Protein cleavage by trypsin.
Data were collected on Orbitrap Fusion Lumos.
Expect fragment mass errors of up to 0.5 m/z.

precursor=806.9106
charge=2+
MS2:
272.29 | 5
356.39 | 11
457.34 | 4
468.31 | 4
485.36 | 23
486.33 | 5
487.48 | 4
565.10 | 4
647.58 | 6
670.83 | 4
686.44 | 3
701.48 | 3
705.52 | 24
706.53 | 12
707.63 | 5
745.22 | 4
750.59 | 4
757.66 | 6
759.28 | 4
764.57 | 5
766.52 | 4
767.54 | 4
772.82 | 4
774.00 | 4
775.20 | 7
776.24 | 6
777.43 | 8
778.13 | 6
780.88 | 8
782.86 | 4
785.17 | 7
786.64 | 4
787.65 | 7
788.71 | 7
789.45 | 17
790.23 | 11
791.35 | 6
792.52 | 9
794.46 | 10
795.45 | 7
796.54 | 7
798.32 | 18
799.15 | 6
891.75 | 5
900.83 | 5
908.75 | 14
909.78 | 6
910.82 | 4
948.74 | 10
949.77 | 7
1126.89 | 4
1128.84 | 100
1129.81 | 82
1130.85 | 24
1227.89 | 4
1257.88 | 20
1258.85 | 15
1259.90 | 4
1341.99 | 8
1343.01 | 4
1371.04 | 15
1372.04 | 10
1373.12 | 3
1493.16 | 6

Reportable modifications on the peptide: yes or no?
None to report.

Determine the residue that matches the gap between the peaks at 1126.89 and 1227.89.
The gap comes to 101.00. The residue that fits is threonine (T), residue mass 101.05.

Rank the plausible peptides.
NQLEPQVVSMTNPR, 0.99

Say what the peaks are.
- 272.29: y(2)
- 487.48: y(4)
- 705.52: y(6)
- 1128.84: y(10)
- 565.10: y(10)++
- 1257.88: y(11)
- 1371.04: y(12)
- 356.39: b(3)
- 485.36: b(4)
- 908.75: b(8)
- 1126.89: b(10)
- 1227.89: b(11)
- 1341.99: b(12)
- 786.64: y(7)-H2O
- 787.65: y(7)-NH3
- 792.52: b(7)-NH3
- 891.75: b(8)-NH3
- 798.32: precursor-H2O++
- 486.33: b(4) isotope
- 706.53: y(6) isotope
- 909.78: b(8) isotope
- 1129.81: y(10) isotope
- 1258.85: y(11) isotope
- 1343.01: b(12) isotope
- 1372.04: y(12) isotope

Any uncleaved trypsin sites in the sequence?
Missed sites: 0.